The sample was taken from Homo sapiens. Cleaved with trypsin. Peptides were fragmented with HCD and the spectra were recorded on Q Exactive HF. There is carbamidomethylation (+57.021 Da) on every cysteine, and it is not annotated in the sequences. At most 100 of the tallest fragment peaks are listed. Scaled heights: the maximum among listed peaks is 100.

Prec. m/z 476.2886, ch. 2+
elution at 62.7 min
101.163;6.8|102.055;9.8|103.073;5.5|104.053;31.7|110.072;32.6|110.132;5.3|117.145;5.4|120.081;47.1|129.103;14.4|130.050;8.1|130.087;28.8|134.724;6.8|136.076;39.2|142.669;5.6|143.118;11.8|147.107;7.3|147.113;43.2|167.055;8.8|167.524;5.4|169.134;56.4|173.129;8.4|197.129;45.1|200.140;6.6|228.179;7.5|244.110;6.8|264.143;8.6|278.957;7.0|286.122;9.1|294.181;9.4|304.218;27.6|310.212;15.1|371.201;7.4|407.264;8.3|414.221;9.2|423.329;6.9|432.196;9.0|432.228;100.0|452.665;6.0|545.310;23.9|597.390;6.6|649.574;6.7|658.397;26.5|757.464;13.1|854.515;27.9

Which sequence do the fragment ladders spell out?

The precursor at m/z 476.2886 with charge 2+ has a neutral mass of 950.563 Da.

y ions read from the C-terminal end; the starting point is water plus a proton (19.018):
y1 147.113: +128.095 = K
y(n) 432.228: +285.115 = unidentified residues
y(n) 545.310: +113.082 = L/I
y(n) 658.397: +113.087 = L/I
y(n) 757.464: +99.067 = V
y(n) 854.515: +97.051 = P
Difference between MH+ and the last y ion: 97.05 = P

Series: b; read from: N-terminus; start: a proton (1.007):
b(n) 294.181: +293.174 = possibly H + R
b(n) 407.264: +113.083 = L/I

Combined: PPVLL[gap 285.115]K. These steps give only the mass of each gap. L = Leu or Ile.

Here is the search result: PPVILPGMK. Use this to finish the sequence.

285.115: PGM, 285.115 by calculation
The peptide's calculated mass is 950.562 Da.

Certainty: 0.99
Ion assignments: {"432.228": "y4", "147.113": "y1", "104.053": "M immonium", "130.087": "y1-NH3", "854.515": "y8", "658.397": "y6", "545.310": "y5", "310.212": "int(PVI)", "129.103": "y1-H2O", "757.464": "y7", "294.181": "b3", "286.122": "int(PGM)", "407.264": "b4"}